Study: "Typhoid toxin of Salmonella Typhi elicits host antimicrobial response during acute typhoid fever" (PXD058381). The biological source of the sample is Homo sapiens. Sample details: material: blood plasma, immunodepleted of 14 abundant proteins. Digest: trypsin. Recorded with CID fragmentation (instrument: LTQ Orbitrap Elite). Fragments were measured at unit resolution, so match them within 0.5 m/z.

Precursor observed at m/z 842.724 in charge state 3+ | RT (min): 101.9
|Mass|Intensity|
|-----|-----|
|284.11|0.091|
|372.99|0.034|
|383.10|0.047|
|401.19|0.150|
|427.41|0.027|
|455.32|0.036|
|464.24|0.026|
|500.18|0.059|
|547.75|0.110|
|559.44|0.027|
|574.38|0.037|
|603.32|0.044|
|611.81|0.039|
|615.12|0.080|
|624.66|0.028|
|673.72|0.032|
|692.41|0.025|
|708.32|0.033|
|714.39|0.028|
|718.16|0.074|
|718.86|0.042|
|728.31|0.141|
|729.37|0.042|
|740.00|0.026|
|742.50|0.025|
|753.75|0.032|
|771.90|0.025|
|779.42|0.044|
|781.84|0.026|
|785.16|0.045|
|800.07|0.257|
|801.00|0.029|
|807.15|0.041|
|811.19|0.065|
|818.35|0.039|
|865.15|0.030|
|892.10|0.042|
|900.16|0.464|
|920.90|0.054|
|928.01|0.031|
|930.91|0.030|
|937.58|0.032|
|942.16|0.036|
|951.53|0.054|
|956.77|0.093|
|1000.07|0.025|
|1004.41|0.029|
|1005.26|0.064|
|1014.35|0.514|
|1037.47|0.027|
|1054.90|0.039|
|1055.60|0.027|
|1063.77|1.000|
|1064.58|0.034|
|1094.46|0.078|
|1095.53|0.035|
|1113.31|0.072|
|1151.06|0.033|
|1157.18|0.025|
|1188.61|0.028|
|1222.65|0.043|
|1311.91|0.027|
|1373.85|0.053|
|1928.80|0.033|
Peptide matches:
  (fo)-ADSVVDLLSYNVQGSGETTYDHK: 0.85
  other: 0.15
Modifications: formylation on the N-terminus
Formula: C108H164N28O42
Monoisotopic mass: 2525.1558 Da
Intensity explained: 65%
Backbone bonds with an ion: 9 of 22
Protein match: Apolipoprotein B-100 (APOB, P04114)
Species: Homo sapiens
Observed mass: 2525.150 Da
Stretches of unproven order: A1-V4, L8-S9, Y10-V12, S15-D21, H22-K23
Peaks accounted for:
- 284.11: y2
- 1037.47: y9
- 1094.46: y10
- 547.75: y10++
- 611.81: y11++
- 800.07: y14++
- 900.16: y16++
- 956.77: y17++
- 1014.35: y18++
- 1063.77: y19++
- 401.19: b4
- 500.18: b5
- 615.12: b6
- 728.31: b7
- 383.10: b4-H2O
- 729.37: b7 isotope
- 1095.53: y10 isotope